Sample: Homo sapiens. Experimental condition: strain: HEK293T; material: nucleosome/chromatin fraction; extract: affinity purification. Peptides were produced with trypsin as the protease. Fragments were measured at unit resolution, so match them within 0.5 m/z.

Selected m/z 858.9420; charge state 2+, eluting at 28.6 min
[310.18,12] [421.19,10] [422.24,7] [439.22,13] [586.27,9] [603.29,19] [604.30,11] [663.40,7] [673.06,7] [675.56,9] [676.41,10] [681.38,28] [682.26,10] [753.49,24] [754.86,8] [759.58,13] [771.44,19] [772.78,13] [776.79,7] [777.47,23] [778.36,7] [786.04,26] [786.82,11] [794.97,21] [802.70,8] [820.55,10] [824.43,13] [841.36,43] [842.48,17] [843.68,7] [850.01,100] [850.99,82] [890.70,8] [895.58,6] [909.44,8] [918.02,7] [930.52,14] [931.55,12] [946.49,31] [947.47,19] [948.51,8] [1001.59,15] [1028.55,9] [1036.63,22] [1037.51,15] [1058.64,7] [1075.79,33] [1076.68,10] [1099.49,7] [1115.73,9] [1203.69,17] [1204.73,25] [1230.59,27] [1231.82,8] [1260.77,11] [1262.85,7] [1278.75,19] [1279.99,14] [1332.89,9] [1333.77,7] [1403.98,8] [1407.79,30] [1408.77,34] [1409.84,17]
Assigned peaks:
- y2+ +YK, 310.18
- y3+ +E, 439.22
- y5+ +LE, 681.38
- y7+ +HK, 946.49
- y8+ +E, 1075.79
- y9+ +K, 1203.69
- b7+, 771.44
- b9+ +HK, 1036.63
- b11+ +LE, 1278.75
- b12+ +E, 1407.79
- y3-H2O+, 421.19
- y5-H2O+, 663.40
- y8-NH3+, 1058.64
- b7-H2O+, 753.49
- b11-H2O+, 1260.77
- prec-H2O++, 850.01
- y5+ isotope, 682.26
- y7+ isotope, 947.47
- b9+ isotope, 1037.51
- y8+ isotope, 1076.68
Possible peptides:
  EALAEKEHKLEEYK (99%)
Modified residues: none | Elemental formula: C76H121N19O26 | Monoisotopic mass: 1715.8730 Da | Share of listed intensity explained: 41% | Bond coverage: 6 of 13 | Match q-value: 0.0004 | Protein's organism: Homo sapiens